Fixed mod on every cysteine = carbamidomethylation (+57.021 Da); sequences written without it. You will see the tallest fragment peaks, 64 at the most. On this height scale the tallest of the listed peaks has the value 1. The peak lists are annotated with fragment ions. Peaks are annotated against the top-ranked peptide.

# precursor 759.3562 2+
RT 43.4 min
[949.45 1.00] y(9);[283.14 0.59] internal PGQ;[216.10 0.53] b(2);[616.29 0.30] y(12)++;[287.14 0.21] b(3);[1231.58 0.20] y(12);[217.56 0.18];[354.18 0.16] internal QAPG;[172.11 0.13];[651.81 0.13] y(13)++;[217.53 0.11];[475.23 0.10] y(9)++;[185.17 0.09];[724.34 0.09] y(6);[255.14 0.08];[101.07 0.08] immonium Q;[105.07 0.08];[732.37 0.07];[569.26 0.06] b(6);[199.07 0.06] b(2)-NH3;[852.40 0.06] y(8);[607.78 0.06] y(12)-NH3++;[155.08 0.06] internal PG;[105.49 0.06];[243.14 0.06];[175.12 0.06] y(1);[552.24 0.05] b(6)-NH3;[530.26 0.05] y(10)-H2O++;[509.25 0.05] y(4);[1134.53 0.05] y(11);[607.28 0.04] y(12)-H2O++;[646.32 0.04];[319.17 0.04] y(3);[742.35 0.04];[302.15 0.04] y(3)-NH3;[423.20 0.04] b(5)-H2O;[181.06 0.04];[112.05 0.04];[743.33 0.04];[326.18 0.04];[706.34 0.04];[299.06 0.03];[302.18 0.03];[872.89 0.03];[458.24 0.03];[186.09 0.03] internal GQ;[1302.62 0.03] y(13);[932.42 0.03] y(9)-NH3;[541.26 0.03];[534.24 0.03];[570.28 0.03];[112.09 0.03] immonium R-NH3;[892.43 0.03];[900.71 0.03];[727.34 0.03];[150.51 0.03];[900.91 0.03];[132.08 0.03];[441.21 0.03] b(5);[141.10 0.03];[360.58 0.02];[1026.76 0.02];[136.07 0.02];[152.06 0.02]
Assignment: SQAPGQPGASQW[Trp->Kynurenin]GSR
Confidence: 0.90
Also possible: none found
Elemental formula: C62H96N22O23
Backbone bonds with an ion: 10 of 14
Order not fixed by the main ion series: S1-Q2, G8-A9, S10-Q11, G13-S14

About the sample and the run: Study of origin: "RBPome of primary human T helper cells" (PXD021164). Species: Homo sapiens. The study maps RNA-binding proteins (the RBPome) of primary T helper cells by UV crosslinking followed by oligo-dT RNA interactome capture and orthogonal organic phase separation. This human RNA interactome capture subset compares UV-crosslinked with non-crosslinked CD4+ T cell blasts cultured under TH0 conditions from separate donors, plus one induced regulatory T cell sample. Sample conditions: material: CD4+ T helper cells (TH0 culture); treatment: UV crosslinking; extract: oligo-dT RNA interactome capture eluate, RNase treated. The peptides result from digestion with trypsin. The instrument was Q Exactive HF, and the fragmentation method was HCD.